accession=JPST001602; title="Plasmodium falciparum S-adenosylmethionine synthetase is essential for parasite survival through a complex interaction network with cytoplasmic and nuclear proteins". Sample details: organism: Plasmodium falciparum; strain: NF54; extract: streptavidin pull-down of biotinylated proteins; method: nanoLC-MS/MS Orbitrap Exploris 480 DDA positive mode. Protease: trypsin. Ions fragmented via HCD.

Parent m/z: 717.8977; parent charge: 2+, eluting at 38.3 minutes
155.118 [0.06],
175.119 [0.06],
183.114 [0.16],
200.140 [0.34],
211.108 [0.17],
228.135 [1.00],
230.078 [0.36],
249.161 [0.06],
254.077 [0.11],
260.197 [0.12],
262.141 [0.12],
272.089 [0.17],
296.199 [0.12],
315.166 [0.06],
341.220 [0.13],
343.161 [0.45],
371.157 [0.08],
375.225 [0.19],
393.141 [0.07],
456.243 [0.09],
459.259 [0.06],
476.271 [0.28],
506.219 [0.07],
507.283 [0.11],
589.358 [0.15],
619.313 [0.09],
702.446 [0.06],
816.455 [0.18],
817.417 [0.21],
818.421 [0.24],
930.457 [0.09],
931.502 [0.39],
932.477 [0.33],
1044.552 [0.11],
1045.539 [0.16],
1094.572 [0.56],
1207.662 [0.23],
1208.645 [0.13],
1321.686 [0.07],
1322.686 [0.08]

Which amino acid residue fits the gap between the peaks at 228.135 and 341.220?
A gap of 113.085 fits leucine or isoleucine (L/I), residue mass 113.084.

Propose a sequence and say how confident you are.
INIYDNIISEIK
Probability correct: 99%
Other candidates: nothing close

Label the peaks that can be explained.
200.140: a2
211.108: b2-NH3
228.135: b2
230.078: internal-DN
260.197: y2
341.220: b3
343.161: internal-DNI
393.141: internal-YDN
456.243: internal-DNII
476.271: y4
589.358: y5
619.313: b5
702.446: y6
931.502: y8
1094.572: y9
1207.662: y10
1321.686: y11
1322.686: y11 isotope

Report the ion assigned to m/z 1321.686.
The ion at m/z 1321.686 is y11, corresponding to the last 11 residues (NIYDNIISEIK), charge 1+.

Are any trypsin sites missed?
No missed sites.

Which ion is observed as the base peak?
The ion at m/z 228.135 is b2, corresponding to the first 2 residues (IN), charge 1+.